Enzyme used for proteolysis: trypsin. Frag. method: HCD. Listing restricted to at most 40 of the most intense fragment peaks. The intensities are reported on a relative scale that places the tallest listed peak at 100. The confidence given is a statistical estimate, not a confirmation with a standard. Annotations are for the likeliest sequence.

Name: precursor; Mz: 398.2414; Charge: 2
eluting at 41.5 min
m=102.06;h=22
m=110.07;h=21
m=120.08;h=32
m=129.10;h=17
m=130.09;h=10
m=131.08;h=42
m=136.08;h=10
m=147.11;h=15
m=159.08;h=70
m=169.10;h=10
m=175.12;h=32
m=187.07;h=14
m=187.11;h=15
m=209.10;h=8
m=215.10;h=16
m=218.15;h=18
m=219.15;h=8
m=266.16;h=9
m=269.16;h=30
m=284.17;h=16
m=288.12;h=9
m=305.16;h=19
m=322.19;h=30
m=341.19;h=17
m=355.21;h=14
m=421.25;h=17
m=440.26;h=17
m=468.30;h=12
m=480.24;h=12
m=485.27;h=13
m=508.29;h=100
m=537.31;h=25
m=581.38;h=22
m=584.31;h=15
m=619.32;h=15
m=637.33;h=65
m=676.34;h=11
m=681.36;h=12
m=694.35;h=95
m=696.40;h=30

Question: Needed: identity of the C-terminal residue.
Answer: K (lysine).

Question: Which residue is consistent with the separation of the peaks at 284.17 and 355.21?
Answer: With a residue mass of 71.04, alanine (A) matches the gap of 71.04.

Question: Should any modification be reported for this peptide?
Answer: None to report.

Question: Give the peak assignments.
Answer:
| m/z | ion |
|---|---|
| 696.40 | y6 |
| 581.38 | y5 |
| 110.07 | immonium H |
| 129.10 | y1-H2O |
| 284.17 | y2 |
| 215.10 | b2 |
| 187.11 | a2 |
| 147.11 | y1 |
| 355.21 | y3 |
| 468.30 | y4 |
| 130.09 | y1-NH3 |
| 266.16 | y2-H2O |

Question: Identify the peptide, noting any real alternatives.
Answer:
- VDLLAHK (confidence 99%)
Likely co-fragmented peptide: TGESVFR/2 at m/z 398.20, with b2 159.08, y1 175.12, b3 288.12, y2 322.19, y3 421.25, y4 508.29, y5 637.33, y6 694.35